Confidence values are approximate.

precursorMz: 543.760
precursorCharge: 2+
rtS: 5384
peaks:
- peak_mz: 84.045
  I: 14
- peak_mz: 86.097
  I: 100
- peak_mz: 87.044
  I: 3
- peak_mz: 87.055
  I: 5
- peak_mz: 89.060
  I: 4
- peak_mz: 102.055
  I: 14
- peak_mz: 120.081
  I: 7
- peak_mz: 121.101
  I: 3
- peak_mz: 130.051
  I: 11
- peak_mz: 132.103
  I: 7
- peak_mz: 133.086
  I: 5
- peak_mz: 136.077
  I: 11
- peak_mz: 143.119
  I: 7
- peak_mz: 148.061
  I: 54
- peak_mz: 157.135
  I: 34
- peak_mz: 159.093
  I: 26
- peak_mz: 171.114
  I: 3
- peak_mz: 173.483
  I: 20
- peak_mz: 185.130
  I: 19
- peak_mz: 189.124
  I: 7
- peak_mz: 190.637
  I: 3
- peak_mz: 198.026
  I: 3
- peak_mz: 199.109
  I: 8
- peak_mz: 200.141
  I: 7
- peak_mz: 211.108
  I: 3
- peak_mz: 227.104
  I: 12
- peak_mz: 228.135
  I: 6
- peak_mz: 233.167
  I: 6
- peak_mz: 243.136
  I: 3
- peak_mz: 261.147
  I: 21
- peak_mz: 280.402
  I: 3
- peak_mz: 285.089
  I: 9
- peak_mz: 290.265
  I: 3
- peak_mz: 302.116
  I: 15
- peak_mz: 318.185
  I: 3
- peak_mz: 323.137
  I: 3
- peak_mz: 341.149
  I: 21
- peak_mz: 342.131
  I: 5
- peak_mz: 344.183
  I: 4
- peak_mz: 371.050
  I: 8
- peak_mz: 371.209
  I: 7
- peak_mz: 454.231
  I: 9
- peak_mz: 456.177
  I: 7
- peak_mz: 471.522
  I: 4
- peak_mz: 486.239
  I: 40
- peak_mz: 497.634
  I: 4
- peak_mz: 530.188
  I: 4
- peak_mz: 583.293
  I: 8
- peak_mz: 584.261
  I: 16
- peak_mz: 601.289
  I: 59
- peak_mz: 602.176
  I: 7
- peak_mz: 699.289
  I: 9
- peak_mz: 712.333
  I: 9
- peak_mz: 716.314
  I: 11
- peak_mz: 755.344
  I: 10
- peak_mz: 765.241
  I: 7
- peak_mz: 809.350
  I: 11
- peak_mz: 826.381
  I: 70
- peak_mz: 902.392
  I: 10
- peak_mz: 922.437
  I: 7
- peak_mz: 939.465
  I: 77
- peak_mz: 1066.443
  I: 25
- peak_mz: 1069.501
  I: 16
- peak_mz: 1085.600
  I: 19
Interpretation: ALWDPENLE
Confidence: very strong, 99%
Chemical formula: C49H71N11O17
Calculated mass: 1085.5029 Da
Cleavages seen: 7 of 8
Taxon: Homo sapiens
Neutral mass: 1085.505 Da
Order not shown by the fragments: A1-L2
Ions assigned: {"84.045": "imm(E-H2O)", "86.097": "imm(L/I)", "87.055": "imm(N)", "102.055": "imm(E)", "130.051": "y1-H2O+", "148.061": "y1+", "157.135": "a2+", "159.093": "imm(W)", "185.130": "b2+", "199.109": "PE-CO internal", "200.141": "NL-CO internal", "227.104": "PE internal", "228.135": "NL internal", "243.136": "y2-H2O+", "261.147": "y2+", "302.116": "WD internal", "323.137": "PEN-H2O internal", "341.149": "PEN internal", "342.131": "DPE internal", "371.209": "b3+", "454.231": "PENL internal", "456.177": "DPEN internal", "486.239": "b4+", "583.293": "b5+", "584.261": "y5-NH3+", "601.289": "y5+", "699.289": "y6-NH3+", "712.333": "b6+", "716.314": "y6+", "809.350": "b7-NH3+", "826.381": "b7+", "902.392": "y7+", "922.437": "b8-NH3+", "939.465": "b8+"}

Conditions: This sample is of Homo sapiens origin. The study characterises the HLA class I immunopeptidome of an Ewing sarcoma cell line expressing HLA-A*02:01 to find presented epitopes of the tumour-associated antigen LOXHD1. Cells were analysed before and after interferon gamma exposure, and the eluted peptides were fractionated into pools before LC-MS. Experimental condition: run type: fraction series; strain: SK-N-MC expressing HLA-A*02:01; material: cells; health: Ewing sarcoma; treatment: untreated; extract: HLA class I peptides (bb7.2 immunoprecipitation); fraction: 5. No digest: the peptides were measured without adding a protease. The mass spectrometer was Orbitrap Fusion.